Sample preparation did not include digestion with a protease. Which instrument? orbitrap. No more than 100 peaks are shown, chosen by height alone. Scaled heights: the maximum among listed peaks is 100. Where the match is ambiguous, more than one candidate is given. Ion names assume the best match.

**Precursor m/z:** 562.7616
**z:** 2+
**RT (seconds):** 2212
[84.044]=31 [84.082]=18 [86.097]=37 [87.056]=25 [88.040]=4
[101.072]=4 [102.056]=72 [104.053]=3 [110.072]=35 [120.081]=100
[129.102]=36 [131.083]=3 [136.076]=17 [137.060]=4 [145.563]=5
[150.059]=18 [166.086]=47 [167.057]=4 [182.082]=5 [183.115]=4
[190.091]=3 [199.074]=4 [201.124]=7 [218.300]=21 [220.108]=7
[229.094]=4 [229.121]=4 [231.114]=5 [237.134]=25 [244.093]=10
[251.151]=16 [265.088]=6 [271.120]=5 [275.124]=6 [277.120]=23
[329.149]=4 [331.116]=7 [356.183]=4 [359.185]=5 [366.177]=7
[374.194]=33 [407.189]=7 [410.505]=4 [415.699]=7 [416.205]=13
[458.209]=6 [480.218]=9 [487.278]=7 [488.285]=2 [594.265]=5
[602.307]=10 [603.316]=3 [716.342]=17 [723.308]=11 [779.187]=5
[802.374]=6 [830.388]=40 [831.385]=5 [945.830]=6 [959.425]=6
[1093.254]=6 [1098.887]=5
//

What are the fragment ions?
166.086 y1 +F, 237.134 b2 +VH, 374.194 b3 +H, 487.278 b4 +L, 602.307 b5 +D, 716.342 b6 +N, 830.388 b7 +N, 415.699 b7++, 959.425 b8 +E, 480.218 b8++, 277.120 y2-H2O, 356.183 b3-H2O, 407.189 b7-NH3++, 229.094 internal NN, 244.093 internal NE, 251.151 internal HL, 275.124 internal HH, 366.177 internal HLD, 84.044 imm(E-H2O), 86.097 imm(L/I), 87.056 imm(N), 88.040 imm(D), 102.056 imm(E), 110.072 imm(H), 120.081 imm(F), 488.285 b4 13C, 603.316 b5 13C, 831.385 b7 13C

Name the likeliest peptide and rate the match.
VHHLDNNEF
Chance of being right: 0.99

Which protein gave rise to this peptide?
(E3-independent) E2 ubiquitin-conjugating enzyme (UBE2O, Q9C0C9), residues 576 to 584.

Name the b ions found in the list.
b2, b3, b4, b5, b6, b7 and b8.